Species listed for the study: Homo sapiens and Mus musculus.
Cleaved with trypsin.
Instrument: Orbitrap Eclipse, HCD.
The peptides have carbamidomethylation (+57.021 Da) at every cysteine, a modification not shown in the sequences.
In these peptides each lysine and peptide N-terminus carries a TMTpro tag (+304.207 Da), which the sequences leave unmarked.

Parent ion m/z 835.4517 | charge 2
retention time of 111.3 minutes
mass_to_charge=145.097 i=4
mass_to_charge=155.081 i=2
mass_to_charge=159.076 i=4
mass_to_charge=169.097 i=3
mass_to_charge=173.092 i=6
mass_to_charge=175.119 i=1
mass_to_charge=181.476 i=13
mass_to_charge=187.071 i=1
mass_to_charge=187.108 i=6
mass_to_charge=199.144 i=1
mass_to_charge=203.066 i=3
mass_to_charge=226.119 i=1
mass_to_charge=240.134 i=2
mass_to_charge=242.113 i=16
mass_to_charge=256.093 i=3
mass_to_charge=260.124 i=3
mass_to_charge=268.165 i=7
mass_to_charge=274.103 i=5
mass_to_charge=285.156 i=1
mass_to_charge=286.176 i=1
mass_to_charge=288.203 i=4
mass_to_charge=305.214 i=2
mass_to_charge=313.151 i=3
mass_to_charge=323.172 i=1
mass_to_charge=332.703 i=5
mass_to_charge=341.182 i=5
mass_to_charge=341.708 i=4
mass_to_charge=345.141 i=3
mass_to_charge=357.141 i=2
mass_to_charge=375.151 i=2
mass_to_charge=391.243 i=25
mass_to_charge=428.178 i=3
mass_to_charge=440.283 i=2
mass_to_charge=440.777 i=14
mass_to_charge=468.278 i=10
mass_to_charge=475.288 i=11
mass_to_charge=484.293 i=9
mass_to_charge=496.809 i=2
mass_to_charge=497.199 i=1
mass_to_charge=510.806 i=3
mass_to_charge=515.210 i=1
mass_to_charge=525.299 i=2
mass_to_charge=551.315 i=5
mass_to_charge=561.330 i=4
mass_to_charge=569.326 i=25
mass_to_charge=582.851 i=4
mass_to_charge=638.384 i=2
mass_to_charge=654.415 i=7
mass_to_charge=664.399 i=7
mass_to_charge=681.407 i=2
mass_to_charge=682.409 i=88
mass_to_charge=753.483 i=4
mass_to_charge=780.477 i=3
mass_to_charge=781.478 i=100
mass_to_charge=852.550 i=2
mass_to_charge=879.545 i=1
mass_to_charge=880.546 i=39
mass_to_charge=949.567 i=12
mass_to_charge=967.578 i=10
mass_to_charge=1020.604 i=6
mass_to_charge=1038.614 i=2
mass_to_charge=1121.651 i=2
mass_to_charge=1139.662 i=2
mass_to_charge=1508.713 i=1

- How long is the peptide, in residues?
  Peptide length = 14 residues.

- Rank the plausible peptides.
  1. YTIVVSATASDAAP, 0.99

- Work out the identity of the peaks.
  187.11 (y2), 468.28 (b1), 569.33 (b2), 682.41 (b3), 781.48 (b4), 880.55 (b5), 967.58 (b6), 1038.61 (b7), 1139.66 (b8), 169.10 (y2-H2O), 240.13 (y3-H2O), 551.32 (b2-H2O), 664.40 (b3-H2O), 949.57 (b6-H2O), 1020.60 (b7-H2O), 1121.65 (b8-H2O), 440.28 (a1), 654.42 (a3), 753.48 (a4), 852.55 (a5), 145.10 (int AT-CO), 155.08 (int AT-H2O), 159.08 (int SA), 173.09 (int AT), 187.07 (int DA), 199.14 (int VV), 203.07 (int SD), 242.11 (int SAT-H2O), 256.09 (int ASD-H2O), 260.12 (int SAT), 268.17 (int VVS-H2O), 274.10 (int ASD), 286.18 (int VVS), 345.14 (int ASDA), 375.15 (int TASD), 305.21 (tag ion)

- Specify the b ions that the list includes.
  b1, b2, b3, b4, b5, b6, b7 and b8.

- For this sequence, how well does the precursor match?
  The theoretical m/z is 835.4520, which gives an error of -0.4 ppm.

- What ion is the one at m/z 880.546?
  m/z 880.546 is assigned as b5, that is, the first 5 residues (YTIVV), charge 1+.